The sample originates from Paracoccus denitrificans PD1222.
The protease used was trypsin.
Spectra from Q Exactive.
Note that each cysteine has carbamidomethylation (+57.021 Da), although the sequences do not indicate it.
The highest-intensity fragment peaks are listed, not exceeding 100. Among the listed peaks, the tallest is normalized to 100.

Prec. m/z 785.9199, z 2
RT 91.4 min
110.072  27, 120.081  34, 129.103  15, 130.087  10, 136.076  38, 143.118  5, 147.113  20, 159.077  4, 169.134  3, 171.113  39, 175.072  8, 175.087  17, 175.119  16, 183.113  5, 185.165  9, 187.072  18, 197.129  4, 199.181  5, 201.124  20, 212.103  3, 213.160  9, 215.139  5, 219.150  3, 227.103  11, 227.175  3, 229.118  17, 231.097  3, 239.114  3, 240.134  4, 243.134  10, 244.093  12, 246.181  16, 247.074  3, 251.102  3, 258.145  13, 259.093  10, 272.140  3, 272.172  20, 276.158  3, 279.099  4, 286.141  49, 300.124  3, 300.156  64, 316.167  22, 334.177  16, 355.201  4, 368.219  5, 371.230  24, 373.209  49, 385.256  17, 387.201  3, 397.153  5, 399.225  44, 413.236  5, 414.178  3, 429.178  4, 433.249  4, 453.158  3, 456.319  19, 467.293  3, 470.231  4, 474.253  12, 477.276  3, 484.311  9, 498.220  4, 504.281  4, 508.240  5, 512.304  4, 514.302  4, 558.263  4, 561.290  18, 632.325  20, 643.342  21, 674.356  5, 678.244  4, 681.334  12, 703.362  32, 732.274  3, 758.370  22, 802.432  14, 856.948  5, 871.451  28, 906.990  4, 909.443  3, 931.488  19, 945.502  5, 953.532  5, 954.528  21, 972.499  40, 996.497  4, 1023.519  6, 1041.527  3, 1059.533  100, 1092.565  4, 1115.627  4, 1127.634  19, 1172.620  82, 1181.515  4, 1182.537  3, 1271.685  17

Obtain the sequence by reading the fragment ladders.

Charge 2+ and m/z 785.9199 put the neutral mass of the precursor at 1569.825 Da.

y ions: C-terminus first, starting mass water plus a proton (19.018):
y1 175.119: +156.101 = R
y2 272.172: +97.053 = P
y3 385.256: +113.084 = L/I
y4 514.302: +129.046 = E
y5 643.342: +129.040 = E
y6 758.370: +115.028 = D
y7 871.451: +113.081 = L/I
y8 972.499: +101.048 = T
y9 1059.533: +87.034 = S
y10 1172.620: +113.087 = L/I
y11 1271.685: +99.065 = V
Last y -> MH+ (whole peptide): 299.15 = tentatively L/I + W, order unknown

For the b series, read from the N-terminus and start from a proton (1.007):
b2 171.113: +170.106 = tentatively A + V, or G + L/I, order unknown
b3 300.156: +129.043 = E
b4 399.225: +99.069 = V
b5 512.304: +113.079 = L/I

The steps fix <170.106>EVLSTLDEELPR, where a mass stands for residues that they leave open. Each L may be isoleucine.

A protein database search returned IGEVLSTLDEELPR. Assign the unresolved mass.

170.106 Da is IG, whose residues add up to 170.106.
Its calculated mass is 1569.825 Da, and the precursor gives 1569.825.

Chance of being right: 99%
Labelled peaks: y1 at 175.119, y2 at 272.172, y3 at 385.256, y4 at 514.302, y5 at 643.342, y6 at 758.370, y7 at 871.451, y8 at 972.499, y9 at 1059.533, y10 at 1172.620, y11 at 1271.685, b2 at 171.113, b3 at 300.156, b4 at 399.225, b5 at 512.304, y9-H2O at 1041.527, a2 at 143.118, a4 at 371.230, a5 at 484.311, int GEV at 286.141
Likely also present: VSFVASTEGGMDIEEVAASTPEK [z=3] - y1 at 147.113, y2 at 276.158, b3 at 334.177, y3 at 373.209, y4 at 474.253, b5 at 504.281, y5 at 561.290, y6 at 632.325, y7 at 703.362, y8 at 802.432, b12 at 1181.515